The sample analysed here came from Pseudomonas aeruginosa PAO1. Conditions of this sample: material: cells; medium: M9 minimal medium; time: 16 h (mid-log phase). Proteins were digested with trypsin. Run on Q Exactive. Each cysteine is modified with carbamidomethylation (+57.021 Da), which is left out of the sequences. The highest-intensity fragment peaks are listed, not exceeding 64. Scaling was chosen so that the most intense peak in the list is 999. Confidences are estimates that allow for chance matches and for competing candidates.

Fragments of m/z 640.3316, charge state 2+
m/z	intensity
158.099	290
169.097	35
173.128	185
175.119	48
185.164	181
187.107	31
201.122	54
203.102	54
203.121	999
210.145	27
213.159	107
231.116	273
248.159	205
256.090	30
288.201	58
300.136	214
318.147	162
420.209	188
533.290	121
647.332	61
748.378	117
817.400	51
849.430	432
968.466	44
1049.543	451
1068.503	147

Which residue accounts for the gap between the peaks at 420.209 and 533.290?
The two peaks differ by 113.081; this matches leucine or isoleucine (L/I), residue mass 113.084.

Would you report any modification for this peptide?
No, none.

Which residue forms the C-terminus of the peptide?
Lysine [K].

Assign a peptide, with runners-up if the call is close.
- MVSITTNLGDTK (almost certain)

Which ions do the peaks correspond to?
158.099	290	unknown
169.097	35	int VS-H2O
173.128	185	int SI-CO
175.119	48	unknown
185.164	181	unknown
187.107	31	int VS
201.122	54	int SI
203.102	54	int TT
203.121	999	a2+
210.145	27	unknown
213.159	107	unknown
231.116	273	b2+
248.159	205	y2+
256.090	30	unknown
288.201	58	unknown
300.136	214	b3-H2O+
318.147	162	b3+
420.209	188	y4+
533.290	121	y5+
647.332	61	y6+
748.378	117	y7+
817.400	51	unknown
849.430	432	y8+
968.466	44	unknown
1049.543	451	y10+
1068.503	147	unknown

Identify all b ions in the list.
b2 and b3.